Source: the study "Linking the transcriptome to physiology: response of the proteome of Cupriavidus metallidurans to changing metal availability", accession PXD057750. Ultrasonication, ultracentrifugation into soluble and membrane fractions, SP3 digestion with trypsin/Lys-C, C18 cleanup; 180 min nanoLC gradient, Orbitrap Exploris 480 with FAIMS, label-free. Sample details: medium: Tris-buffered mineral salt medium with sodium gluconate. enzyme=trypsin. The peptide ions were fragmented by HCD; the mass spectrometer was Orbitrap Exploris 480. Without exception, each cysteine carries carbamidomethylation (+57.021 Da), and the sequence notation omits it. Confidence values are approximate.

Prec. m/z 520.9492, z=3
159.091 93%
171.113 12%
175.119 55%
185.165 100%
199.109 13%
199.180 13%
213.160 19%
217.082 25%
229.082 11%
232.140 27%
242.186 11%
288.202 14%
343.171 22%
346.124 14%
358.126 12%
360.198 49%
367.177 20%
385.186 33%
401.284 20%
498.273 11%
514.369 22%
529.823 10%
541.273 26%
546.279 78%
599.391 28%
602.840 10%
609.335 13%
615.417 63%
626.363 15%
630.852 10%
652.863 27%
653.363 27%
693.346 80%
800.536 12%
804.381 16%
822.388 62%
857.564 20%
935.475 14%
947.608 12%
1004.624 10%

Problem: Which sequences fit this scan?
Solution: LKPTWIEFWQGR 99%

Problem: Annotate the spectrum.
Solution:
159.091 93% [imm. W]
171.113 12% [internal PT-CO]
175.119 55% [y1+]
185.165 100% [unassigned]
199.109 13% [internal PT]
199.180 13% [unassigned]
213.160 19% [unassigned]
217.082 25% [unassigned]
229.082 11% [unassigned]
232.140 27% [y2+]
242.186 11% [b2+]
288.202 14% [unassigned]
343.171 22% [y3-NH3+]
346.124 14% [unassigned]
358.126 12% [unassigned]
360.198 49% [y3+]
367.177 20% [internal PTW-H2O]
385.186 33% [internal PTW]
401.284 20% [unassigned]
498.273 11% [internal PTWI]
514.369 22% [unassigned]
529.823 10% [unassigned]
541.273 26% [unassigned]
546.279 78% [y4+]
599.391 28% [unassigned]
602.840 10% [unassigned]
609.335 13% [b5-NH3+]
615.417 63% [unassigned]
626.363 15% [b5+]
630.852 10% [unassigned]
652.863 27% [unassigned]
653.363 27% [unassigned]
693.346 80% [y5+]
800.536 12% [unassigned]
804.381 16% [y6-H2O+]
822.388 62% [y6+]
857.564 20% [unassigned]
935.475 14% [y7+]
947.608 12% [unassigned]
1004.624 10% [unassigned]

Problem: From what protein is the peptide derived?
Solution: Pyridoxine/pyridoxamine 5'-phosphate oxidase (pdxH, Q1LK07), residues 176 to 187.

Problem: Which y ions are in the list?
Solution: y1, y2, y3, y4, y5, y6 and y7.

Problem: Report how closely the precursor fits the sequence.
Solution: The m/z calculates to 520.9489, so the error is +0.6 ppm.